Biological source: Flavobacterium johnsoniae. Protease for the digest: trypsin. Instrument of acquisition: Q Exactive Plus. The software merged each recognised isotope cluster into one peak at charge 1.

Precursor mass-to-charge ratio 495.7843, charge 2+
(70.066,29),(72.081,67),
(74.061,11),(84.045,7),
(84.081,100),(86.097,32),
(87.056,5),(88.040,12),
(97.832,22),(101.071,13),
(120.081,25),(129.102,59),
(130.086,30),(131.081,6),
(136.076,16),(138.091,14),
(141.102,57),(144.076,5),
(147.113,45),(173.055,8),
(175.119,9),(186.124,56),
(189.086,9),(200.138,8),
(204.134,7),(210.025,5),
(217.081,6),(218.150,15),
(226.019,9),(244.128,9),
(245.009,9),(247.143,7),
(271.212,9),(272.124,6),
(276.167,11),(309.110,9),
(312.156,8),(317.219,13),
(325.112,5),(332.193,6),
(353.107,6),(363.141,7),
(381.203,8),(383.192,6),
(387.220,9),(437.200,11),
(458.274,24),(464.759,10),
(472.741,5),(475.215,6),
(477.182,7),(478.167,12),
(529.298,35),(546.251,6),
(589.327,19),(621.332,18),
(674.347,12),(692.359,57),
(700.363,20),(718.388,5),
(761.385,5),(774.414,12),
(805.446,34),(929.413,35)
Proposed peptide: (cam)-KIYPDVAK
Estimated confidence: favoured, 80%
Lower-ranked matches: K(cam)IYPDVAK (outside chance, 10%)
The peaks do not settle the modification site.
Organism: Flavobacterium johnsoniae
Interpreted peaks (top candidate): 70.07: immonium P, 72.08: immonium V, 84.08: immonium K-NH3, 86.10: immonium L/I, 88.04: immonium D, 129.10: y1-H2O, 130.09: y1-NH3, 136.08: immonium Y, 147.11: y1, 186.12: b1, 200.14: y2-H2O, 218.15: y2, 271.21: a2, 312.16: internal-PDV, 317.22: y3, 383.19: internal-PDVA, 475.22: internal-YPDV, 529.30: y5, 674.35: b5, 692.36: y6, 805.45: y7